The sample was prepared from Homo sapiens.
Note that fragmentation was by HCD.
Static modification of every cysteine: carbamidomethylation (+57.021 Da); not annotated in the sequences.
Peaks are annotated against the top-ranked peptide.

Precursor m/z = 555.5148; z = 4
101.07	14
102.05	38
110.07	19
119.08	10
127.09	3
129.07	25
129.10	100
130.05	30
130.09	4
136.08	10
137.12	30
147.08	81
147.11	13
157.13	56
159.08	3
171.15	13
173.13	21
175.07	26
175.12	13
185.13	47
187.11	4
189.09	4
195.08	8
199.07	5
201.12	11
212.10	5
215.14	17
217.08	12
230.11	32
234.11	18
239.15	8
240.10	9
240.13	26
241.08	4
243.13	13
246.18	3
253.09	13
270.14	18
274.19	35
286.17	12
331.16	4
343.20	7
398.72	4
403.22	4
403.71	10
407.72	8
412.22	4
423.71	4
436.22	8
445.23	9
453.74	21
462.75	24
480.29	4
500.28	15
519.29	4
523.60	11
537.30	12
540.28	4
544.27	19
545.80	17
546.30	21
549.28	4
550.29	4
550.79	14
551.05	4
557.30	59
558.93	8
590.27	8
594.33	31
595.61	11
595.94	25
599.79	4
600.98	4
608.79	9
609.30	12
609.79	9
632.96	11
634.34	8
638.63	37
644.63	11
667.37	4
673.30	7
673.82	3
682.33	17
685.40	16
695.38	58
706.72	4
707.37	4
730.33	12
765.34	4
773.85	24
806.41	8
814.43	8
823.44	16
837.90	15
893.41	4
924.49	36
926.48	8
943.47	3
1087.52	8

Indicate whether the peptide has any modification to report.
No, none.

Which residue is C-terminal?
It is arginine (R).

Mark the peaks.
* 175.12 = y1+
* 274.19 = y2+
* 500.28 = y4+
* 557.30 = y5+
* 685.40 = y6+
* 343.20 = y6++
* 814.43 = y7+
* 407.72 = y7++
* 1087.52 = y10+
* 544.27 = y10++
* 608.79 = y11++
* 673.30 = y12++
* 730.33 = y13++
* 773.85 = y14++
* 837.90 = y15++
* 558.93 = y15+++
* 644.63 = y17+++
* 682.33 = y18+++
* 175.07 = b2+
* 540.28 = y5-NH3+
* 398.72 = y7-H2O++
* 599.79 = y11-H2O++
* 765.34 = y14-NH3++
* 893.41 = y16-NH3++
* 270.14 = b3-H2O+
* 147.08 = a2+
* 412.22 = internal EKGP
* 101.07 = immonium Q
* 102.05 = immonium E
* 609.30 = y11++ 13C

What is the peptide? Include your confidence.
  SSIEQKSNEEGSEEKGPEVR (99%)